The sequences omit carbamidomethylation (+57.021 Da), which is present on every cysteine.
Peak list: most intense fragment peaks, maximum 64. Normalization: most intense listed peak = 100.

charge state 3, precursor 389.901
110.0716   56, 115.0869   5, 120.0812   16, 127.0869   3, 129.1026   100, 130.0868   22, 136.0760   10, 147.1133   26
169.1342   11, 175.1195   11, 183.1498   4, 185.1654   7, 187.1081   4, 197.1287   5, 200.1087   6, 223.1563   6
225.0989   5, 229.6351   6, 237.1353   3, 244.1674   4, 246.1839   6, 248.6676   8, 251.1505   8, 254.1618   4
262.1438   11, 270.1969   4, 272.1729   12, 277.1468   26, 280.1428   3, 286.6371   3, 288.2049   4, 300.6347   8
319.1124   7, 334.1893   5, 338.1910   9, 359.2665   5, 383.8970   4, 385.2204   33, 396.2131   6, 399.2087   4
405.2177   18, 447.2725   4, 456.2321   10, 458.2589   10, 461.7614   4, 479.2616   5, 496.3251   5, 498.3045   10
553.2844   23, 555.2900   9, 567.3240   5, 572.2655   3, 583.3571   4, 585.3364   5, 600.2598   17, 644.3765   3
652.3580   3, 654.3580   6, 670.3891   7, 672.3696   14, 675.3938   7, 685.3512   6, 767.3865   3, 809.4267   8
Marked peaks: 147.1133 = y1; 246.1839 = y2; 359.2665 = y3; 496.3251 = y4; 248.6676 = y4(2+); 583.3571 = y5; 670.3891 = y6; 385.2204 = b3; 498.3045 = b4; 585.3364 = b5; 672.3696 = b6; 809.4267 = b7; 405.2177 = b7(2+); 461.7614 = b8(2+); 129.1026 = y1-H2O; 130.0868 = y1-NH3; 127.0869 = b2-NH3(2+); 567.3240 = b5-H2O; 654.3580 = b6-H2O; 396.2131 = b7-H2O(2+); 644.3765 = a6; 383.8970 = precursor-H2O(3+); 110.0716 = H immonium
Candidates, best first:
1. RIDLSSHIVK | 99%
Modified residues: none; Elemental formula: C51H90N16O15; Calculated mass: 1166.6772 Da; Intensity explained: 54%; Backbone bonds with an ion: 7 of 9; Residues the ladder does not order: R1-D3

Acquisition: The material is from Arabidopsis thaliana. Recorded for this sample: strain: Col-0; genotype: wild type; treatment: 15N metabolic labelling. The digestion used trypsin. The instrument in this experiment was Orbitrap Exploris 240; ions were fragmented by HCD.